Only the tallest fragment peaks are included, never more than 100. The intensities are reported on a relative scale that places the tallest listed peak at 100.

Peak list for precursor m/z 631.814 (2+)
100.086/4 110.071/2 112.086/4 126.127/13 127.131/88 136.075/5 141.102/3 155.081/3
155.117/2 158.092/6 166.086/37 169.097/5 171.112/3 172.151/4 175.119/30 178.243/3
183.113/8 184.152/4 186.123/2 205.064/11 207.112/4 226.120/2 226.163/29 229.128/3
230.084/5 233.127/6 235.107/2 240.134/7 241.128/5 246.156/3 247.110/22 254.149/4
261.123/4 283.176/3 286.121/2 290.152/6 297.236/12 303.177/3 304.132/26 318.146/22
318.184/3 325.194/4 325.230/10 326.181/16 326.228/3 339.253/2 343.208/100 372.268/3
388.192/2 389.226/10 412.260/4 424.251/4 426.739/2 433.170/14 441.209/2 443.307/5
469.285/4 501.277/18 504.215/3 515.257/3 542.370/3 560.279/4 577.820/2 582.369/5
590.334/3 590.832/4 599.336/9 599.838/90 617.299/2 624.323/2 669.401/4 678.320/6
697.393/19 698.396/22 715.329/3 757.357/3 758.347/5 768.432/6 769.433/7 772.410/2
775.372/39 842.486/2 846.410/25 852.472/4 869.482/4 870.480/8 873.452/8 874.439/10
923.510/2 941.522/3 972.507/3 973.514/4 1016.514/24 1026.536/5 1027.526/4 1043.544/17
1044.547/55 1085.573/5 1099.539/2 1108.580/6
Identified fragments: 175.12 (y1); 246.16 (y2); 343.21 (y3); 515.26 (y5); 678.32 (y6); 775.37 (y7); 388.19 (y7^2); 846.41 (y8); 1016.51 (y10); 247.11 (b2); 304.13 (b3); 158.09 (y1-17); 229.13 (y2-17); 326.18 (y3-17); 441.21 (y4-17); 757.36 (y7-18); 758.35 (y7-17); 183.11 (b2-64); 240.13 (b3-64); 286.12 (b3-18); 424.25 (b5-64); 318.15 (int(M(+15.99)GL)); 433.17 (int(PYGD)); 112.09 (R-17 immonium); 136.08 (Y immonium)
Interpretation: VM(+15.99)GLAPYGDPAR (prob. 99%)
Modified residues: oxidation on M2
Formula: C55H87N15O17S
Theoretical neutral mass: 1261.6125 Da
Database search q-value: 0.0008
Protein match: Carbamoyltransferase (KCV87_03995, A0A1U9Y7R5)
Organism: Actinosynnema pretiosum
Stretches of unproven order: V1-M2, G8-D9

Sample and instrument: Taxonomy: Actinosynnema pretiosum. Conditions of this sample: strain: ATCC 31280; material: mycelium cell lysate; genotype: wild type; extract: photoaffinity probe pull-down, streptavidin enrichment; tmt mix: dead-YNE control probe (126) and QG-YNE AP-3 probe (127). The enzyme used for digestion was trypsin. Acquisition: HCD on Orbitrap Fusion Lumos.